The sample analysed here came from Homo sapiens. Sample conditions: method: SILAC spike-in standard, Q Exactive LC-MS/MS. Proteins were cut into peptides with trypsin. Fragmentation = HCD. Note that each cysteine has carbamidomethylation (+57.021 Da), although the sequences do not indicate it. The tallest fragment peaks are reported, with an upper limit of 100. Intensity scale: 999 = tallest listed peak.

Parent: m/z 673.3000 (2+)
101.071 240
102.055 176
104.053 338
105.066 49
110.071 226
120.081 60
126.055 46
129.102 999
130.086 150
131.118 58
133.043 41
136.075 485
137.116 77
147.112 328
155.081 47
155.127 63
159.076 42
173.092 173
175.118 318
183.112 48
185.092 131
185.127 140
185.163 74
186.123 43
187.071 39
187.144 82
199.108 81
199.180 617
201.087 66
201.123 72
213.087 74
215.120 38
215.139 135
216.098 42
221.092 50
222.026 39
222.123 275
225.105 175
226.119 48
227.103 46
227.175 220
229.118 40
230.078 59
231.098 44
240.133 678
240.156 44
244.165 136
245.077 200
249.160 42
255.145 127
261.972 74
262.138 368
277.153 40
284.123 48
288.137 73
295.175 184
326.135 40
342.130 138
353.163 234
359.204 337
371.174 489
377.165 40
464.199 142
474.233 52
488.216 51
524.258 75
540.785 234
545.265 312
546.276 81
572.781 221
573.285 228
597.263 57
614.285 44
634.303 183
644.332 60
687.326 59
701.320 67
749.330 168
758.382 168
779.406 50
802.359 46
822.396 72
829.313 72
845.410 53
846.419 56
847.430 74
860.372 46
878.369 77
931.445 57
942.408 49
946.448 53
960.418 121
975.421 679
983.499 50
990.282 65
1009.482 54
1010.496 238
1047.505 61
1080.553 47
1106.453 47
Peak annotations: y1 +K = 147.112 | y2 +D = 262.138 | y3 +D = 377.165 | y4 +S = 464.199 | y6 +GL = 634.303 | y7 +D = 749.330 | y8 +E = 878.369 | y9 +P = 975.421 | y9^2 = 488.216 | y10 +M = 1106.453 | b2 +(pyro)-QK = 240.133 | b3 +M = 371.174 | b5 +PE = 597.263 | y1-H2O = 129.102 | y1-NH3 = 130.086 | b2-H2O = 222.123 | b3-H2O = 353.163 | internal PED = 342.130 | imm Q = 101.071 | imm E = 102.055 | imm M = 104.053
Hits:
#1 (pyro)-QKMPEDGLSDDK (confident, 99%)
PTMs: cyclisation to pyroglutamate on the N-terminus
Theoretical neutral mass: 1344.5867 Da
Precursor error: -1.0 ppm
Source protein: Caldesmon (CALD1, Q05682)
Residues: 620-631
Measured neutral mass: 1344.585 Da
Order not fixed by the main ion series: Q1-K2, G7-L8